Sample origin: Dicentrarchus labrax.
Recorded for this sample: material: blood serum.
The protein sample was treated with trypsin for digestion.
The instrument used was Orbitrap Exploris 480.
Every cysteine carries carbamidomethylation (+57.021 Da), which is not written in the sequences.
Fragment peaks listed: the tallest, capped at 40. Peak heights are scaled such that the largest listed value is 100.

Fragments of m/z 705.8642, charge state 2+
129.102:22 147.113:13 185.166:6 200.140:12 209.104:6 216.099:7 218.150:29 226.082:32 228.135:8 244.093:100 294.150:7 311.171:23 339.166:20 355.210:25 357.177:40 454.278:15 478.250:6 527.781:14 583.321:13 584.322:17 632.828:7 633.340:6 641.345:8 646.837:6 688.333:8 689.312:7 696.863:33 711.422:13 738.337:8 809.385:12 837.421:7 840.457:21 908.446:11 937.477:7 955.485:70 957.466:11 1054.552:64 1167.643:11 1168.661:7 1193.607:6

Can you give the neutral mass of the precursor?
Subtract 1.00728 from the m/z and multiply the result by 2: 1409.714 Da.

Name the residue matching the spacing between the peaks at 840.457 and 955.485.
Subtraction gives 115.028, which matches the residue mass of aspartate (D) (115.027).

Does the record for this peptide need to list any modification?
No.

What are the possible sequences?
1) ENIVDEKEVHAK (prob. 0.99)

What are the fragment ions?
b2: 244.093
y8: 955.485
y9: 1054.552
b3: 357.177
prec-H2O(2+): 696.863
b2-H2O: 226.082
y2: 218.150
y3: 355.210
y1-H2O: 129.102
y7: 840.457
b3-H2O: 339.166
y10(2+): 584.322
y4: 454.278
y9(2+): 527.781
y5: 583.321
y6: 711.422
y1: 147.113
y2-H2O: 200.140
y10: 1167.643
int(NI): 228.135
y11(2+): 641.345
y8-H2O: 937.477
y11-NH3(2+): 632.828
a2: 216.099
y8(2+): 478.250
int(HA): 209.104

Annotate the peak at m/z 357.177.
The ion b3 gives the peak at m/z 357.177; it corresponds to the first 3 residues (ENI), charge 1+.